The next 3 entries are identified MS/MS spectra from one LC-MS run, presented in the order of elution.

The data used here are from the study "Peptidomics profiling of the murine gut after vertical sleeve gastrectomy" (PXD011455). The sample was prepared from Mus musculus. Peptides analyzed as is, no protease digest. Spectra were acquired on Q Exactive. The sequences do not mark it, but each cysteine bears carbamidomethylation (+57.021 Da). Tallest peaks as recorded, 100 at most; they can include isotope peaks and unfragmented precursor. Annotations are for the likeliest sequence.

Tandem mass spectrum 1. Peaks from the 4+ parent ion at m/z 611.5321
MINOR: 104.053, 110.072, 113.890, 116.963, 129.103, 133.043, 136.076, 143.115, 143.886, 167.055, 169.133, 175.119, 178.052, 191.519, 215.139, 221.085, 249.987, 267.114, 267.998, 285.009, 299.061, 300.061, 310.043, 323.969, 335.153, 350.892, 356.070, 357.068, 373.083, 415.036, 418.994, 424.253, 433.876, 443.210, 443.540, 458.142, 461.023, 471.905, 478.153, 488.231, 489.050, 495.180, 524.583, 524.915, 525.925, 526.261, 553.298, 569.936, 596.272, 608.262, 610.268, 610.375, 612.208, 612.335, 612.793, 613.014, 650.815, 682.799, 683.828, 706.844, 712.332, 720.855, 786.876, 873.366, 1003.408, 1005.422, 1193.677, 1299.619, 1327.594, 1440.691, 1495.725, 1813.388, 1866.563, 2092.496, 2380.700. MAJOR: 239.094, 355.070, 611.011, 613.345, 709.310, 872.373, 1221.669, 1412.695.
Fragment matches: y1 +R 175.119; y2 +C 335.153; y3 +C 495.180; y4 +L 608.262; y5 +T 709.310; y6 +Y 872.373; y7 +M 1003.408; b8 1005.422; b11 +KGH 1327.594; b11+++ 443.210; b12 +L 1440.691; b12++ 720.855; b13+++ +M 524.583; y3-NH3 478.153; b12-NH3++ 712.332; a11 1299.619; a12 1412.695; M immonium 104.053; H immonium 110.072; C(cam) immonium 133.043; Y immonium 136.076; b13+++ M+1 524.915
Candidate peptides:
1. ERMNGTCRKGHLMYTLCCR	near certain, 99%

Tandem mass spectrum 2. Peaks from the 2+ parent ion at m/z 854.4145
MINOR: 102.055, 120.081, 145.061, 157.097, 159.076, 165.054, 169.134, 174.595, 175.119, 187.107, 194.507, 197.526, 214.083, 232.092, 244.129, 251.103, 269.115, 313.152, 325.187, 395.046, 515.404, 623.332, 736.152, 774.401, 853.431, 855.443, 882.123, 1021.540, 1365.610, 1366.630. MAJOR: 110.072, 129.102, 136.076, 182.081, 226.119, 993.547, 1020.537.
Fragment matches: y1 +Y 182.081; y2 +S 269.115; y13 1365.610; b2 +GV 157.097; b3 +S 244.129; b8 774.401; b10 +FV 1020.537; y2-H2O 251.103; b3-H2O 226.119; b4-H2O 325.187; a2 129.102; internal SG 145.061; internal VS 187.107; internal SSG-H2O 214.083; internal SSG 232.092; F immonium 120.081; Y immonium 136.076; b10 M+1 1021.540
Candidate peptides:
1. GVSVSSTRFVTSSSGSY	very likely, 90%
Protein match: Keratin, type I cytoskeletal 19 (Krt19, P19001)
Organism: Mus musculus

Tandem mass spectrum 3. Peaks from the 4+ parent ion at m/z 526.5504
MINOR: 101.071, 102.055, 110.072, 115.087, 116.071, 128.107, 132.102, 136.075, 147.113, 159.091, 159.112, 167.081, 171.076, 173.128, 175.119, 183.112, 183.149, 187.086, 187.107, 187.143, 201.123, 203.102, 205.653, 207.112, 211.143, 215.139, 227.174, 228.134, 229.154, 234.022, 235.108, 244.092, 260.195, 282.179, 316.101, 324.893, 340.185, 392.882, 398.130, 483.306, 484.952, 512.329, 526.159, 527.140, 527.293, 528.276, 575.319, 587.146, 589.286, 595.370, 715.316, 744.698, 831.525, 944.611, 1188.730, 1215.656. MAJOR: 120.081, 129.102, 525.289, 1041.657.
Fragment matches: y1 +K 147.113; y2 +L 260.195; y7 831.525; y8 +L 944.611; y9 +P 1041.657; y10 +F 1188.730; b2 +VT 201.123; b7 715.316; y1-H2O 129.102; y9-H2O++ 512.329; b2-H2O 183.112; b3-H2O 282.179; a2 173.128; internal SV-CO 159.112; internal PL-CO 183.149; internal SV 187.107; internal SF-CO 207.112; internal PL 211.143; internal VQ 228.134; internal SF 235.108; internal QD 244.092; internal PLE 340.185; Q immonium 101.071; E immonium 102.055; F immonium 120.081
Candidate peptides:
1. VTVQDGDLSFPLESVKKLK	very likely, 90%
Protein match: Guanylin (Guca2a, P33680)
Organism: Mus musculus